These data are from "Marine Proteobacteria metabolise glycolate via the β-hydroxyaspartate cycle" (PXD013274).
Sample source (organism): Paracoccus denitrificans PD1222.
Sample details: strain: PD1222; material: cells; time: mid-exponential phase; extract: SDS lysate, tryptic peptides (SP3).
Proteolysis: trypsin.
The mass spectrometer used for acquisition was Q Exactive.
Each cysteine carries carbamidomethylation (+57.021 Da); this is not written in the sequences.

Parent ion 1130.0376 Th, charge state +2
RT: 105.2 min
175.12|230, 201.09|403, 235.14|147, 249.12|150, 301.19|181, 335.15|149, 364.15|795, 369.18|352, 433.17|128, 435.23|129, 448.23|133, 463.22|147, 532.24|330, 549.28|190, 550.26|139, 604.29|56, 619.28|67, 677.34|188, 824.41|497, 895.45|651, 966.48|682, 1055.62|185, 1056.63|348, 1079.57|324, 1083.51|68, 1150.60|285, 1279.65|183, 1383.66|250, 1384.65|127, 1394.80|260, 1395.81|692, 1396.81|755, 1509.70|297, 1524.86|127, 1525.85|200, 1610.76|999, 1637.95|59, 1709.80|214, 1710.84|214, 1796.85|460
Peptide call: AEYVSVTDDEALAAFQTLCR
Confidence: near certain, 99%
Mods: only the fixed ones | Calculated monoisotopic mass: 2258.0525 Da | Precursor error: +3.6 ppm | Explained intensity: 63% | Bond coverage: 17 of 19 | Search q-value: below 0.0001 | Order not shown by the fragments: A1-E2
Ion assignments: y_1 at 175.12, b_2 at 201.09, y_2 at 335.15, b_3 at 364.15, a_4 at 435.23, y_3 at 448.23, b_4 at 463.22, b_5-H2O at 532.24, y_4 at 549.28, b_5 at 550.26, y_5 at 677.34, y_6 at 824.41, y_7 at 895.45, y_8 at 966.48, y_9 at 1079.57, y_10 at 1150.60, y_11 at 1279.65, y_13 at 1509.70, y_14 at 1610.76, y_15 at 1709.80, y_16 at 1796.85